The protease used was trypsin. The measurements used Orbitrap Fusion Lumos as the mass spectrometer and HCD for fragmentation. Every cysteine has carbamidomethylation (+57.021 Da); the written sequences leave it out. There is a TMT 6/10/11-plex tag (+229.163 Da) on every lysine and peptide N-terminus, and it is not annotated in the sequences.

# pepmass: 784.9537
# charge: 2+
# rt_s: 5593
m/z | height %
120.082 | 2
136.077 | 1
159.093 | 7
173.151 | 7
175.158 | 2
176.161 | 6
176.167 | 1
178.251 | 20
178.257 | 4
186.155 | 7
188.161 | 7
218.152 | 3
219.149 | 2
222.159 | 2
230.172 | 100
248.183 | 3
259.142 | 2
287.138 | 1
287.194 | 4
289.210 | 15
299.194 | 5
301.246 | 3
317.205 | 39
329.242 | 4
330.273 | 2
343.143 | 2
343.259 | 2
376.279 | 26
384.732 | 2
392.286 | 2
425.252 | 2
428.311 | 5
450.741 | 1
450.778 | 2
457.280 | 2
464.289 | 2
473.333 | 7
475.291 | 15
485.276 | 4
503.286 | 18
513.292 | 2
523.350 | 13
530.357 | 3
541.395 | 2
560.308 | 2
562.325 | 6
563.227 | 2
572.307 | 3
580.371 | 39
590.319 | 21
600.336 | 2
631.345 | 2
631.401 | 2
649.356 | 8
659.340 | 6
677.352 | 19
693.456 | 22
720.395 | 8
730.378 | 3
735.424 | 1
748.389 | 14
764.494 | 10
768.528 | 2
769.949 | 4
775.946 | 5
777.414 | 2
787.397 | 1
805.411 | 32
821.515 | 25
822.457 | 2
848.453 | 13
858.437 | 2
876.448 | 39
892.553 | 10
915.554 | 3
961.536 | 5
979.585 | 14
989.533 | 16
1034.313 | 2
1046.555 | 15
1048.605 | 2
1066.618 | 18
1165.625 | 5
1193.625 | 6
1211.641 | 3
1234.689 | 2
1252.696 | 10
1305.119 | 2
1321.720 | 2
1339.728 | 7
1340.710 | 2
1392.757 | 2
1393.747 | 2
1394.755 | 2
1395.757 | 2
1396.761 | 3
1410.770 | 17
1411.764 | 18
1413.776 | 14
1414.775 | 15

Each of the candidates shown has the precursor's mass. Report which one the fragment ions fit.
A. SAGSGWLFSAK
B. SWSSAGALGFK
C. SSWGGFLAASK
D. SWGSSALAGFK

Candidate B: SWSSAGALGFK.

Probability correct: 99%
Fragment matches: imm(F) at 120.082 | imm(W) at 159.093 | tag ion at 230.172 | internal SAGA at 287.138 | a1 at 289.210 | b1 at 317.205 | y1 at 376.279 | a2 at 475.291 | b2-H2O at 485.276 | b2 at 503.286 | y2 at 523.350 | a3 at 562.325 | b3-H2O at 572.307 | y3 at 580.371 | b3 at 590.319 | a4 at 649.356 | b4-H2O at 659.340 | b4 at 677.352 | y4 at 693.456 | a5 at 720.395 | b5-H2O at 730.378 | b5 at 748.389 | y5 at 764.494 | parent-H2O++ at 775.946 | a6 at 777.414 | b6-H2O at 787.397 | b6 at 805.411 | y6 at 821.515 | a7 at 848.453 | b7-H2O at 858.437 | b7 at 876.448 | y7 at 892.553 | a8 at 961.536 | y8 at 979.585 | b8 at 989.533 | b9 at 1046.555 | y9-H2O at 1048.605 | y9 at 1066.618 | a10 at 1165.625 | b10 at 1193.625 | y10-H2O at 1234.689 | y10 at 1252.696